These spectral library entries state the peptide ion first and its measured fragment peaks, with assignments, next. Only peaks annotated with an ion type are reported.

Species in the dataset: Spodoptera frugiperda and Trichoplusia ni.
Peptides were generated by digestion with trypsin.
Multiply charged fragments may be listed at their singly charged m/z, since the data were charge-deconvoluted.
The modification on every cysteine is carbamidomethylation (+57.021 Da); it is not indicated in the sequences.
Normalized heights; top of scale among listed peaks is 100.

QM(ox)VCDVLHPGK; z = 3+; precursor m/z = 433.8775
(110.072,70%) (imm(H))
(129.102,33%) (y1-H2O)
(130.086,28%) (y1-NH3)
(133.043,27%) (imm(C(cam)))
(147.113,38%) (y1)
(155.081,6%) (int. PG)
(186.124,6%) (y2-H2O)
(187.108,9%) (y2-NH3)
(204.134,24%) (y2)
(219.626,7%) (y4 2+)
(235.119,16%) (int. HP)
(251.150,12%) (int. LH)
(258.091,9%) (b2-H2O)
(259.074,38%) (b2-NH3)
(276.065,13%) (int. CD)
(283.176,9%) (y3-H2O)
(301.187,100%) (y3)
(350.218,7%) (int. VLH)
(357.159,5%) (b3-H2O)
(358.141,6%) (b3-NH3)
(375.131,14%) (int. VCD)
(420.236,18%) (y4-H2O)
(438.246,13%) (y4)
(465.247,8%) (int. DVLH)
(551.330,16%) (y5)
(632.214,21%) (b5-H2O)
(650.396,7%) (y6)
(731.285,7%) (b6-H2O)
(765.425,13%) (y7)
(925.457,15%) (y8)
Reliability: confident, 99%

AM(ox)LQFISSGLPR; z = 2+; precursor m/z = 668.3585
(120.081,17%) (imm(F))
(155.082,15%) (b2-CH4SO)
(173.129,4%) (int. IS-CO)
(175.119,22%) (y1)
(183.113,4%) (int. IS-H2O)
(201.124,20%) (int. IS)
(219.080,95%) (b2)
(242.150,18%) (int. LQ)
(255.146,26%) (y2-NH3)
(268.166,8%) (b3-CH4SO)
(272.172,32%) (y2)
(332.164,23%) (b3)
(396.223,5%) (b4-CH4SO)
(442.278,10%) (y4)
(460.220,6%) (b4)
(529.310,14%) (y5)
(616.342,66%) (y6)
(729.426,57%) (y7)
(876.495,100%) (y8)
(986.542,7%) (y9-H2O)
(987.530,15%) (y9-NH3)
(1004.554,54%) (y9)
(1117.637,67%) (y10)
Reliability: confident, 99%

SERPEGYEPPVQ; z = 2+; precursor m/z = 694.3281
(129.066,3%) (y1-H2O)
(130.050,46%) (y1-NH3)
(136.076,13%) (imm(Y))
(147.076,69%) (y1)
(169.133,14%) (int. PV-CO)
(195.113,7%) (int. PP)
(197.128,12%) (int. PV)
(217.083,3%) (b2)
(227.102,14%) (int. PE)
(246.144,5%) (y2)
(294.181,23%) (int. PPV)
(343.198,21%) (y3)
(373.183,17%) (b3)
(423.225,6%) (y4-NH3)
(440.250,89%) (y4)
(599.279,12%) (b5)
(656.298,6%) (b6)
(791.369,19%) (a7)
(819.363,24%) (b7)
(920.410,53%) (a8)
(930.399,7%) (b8-H2O)
(948.405,100%) (b8)
(1045.458,22%) (b9)
(1142.511,12%) (b10)
(1213.584,45%) (a11)
(1241.576,13%) (b11)
Reliability: confident, 99%

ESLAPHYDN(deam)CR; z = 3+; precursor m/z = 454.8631
(110.072,59%) (imm(H))
(136.076,9%) (imm(Y))
(141.102,6%) (int. AP-CO)
(157.134,8%) (int. LA-CO)
(158.093,3%) (y1-NH3)
(169.097,3%) (int. AP)
(173.129,13%) (int. SL-CO)
(175.119,11%) (y1)
(185.129,4%) (int. LA)
(189.087,4%) (a2)
(199.071,8%) (b2-H2O)
(201.123,4%) (int. SL)
(207.124,10%) (int. PH-CO)
(235.119,38%) (int. PH)
(273.135,8%) (int. HY-CO)
(301.129,9%) (int. HY)
(306.156,4%) (int. APH)
(312.155,7%) (b3-H2O)
(318.122,5%) (y2-NH3)
(335.149,100%) (y2)
(416.155,3%) (int. HYD)
(450.176,19%) (y3)
(531.183,9%) (int. HYDN(deam))
(565.202,12%) (y4)
(628.237,4%) (int. PHYDN(deam))
(728.266,36%) (y5)
(865.325,70%) (y6)
(962.378,21%) (y7)
(1033.417,3%) (y8)
Reliability: confident, 99%